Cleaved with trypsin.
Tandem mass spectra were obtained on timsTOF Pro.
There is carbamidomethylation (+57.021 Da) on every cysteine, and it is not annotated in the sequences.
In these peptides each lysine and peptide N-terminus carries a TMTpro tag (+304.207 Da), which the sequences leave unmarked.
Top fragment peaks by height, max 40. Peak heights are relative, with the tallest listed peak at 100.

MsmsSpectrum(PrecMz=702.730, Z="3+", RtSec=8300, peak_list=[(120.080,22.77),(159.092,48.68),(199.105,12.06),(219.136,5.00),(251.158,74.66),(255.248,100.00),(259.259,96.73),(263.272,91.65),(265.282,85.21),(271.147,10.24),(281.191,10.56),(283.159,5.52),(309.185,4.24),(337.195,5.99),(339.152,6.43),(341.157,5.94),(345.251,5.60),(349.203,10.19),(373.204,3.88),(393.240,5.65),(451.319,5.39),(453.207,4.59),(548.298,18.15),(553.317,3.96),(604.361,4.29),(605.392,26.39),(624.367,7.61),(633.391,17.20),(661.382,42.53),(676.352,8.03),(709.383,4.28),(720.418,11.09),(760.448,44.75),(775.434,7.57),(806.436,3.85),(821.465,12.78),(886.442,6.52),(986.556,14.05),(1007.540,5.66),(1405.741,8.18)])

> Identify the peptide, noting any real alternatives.
ADGIVPEIWTDGPK 99%

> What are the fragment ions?
451.319 y1 | 605.392 y3 | 720.418 y4 | 821.465 y5 | 1007.540 y6 | 548.298 b3 | 661.382 b4 | 760.448 b5 | 633.391 a4 | 159.092 immonium W

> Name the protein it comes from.
Large ribosomal subunit protein uL24m (Mrpl24, G3HG71), residues 162 to 175.

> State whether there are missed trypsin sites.
No, none.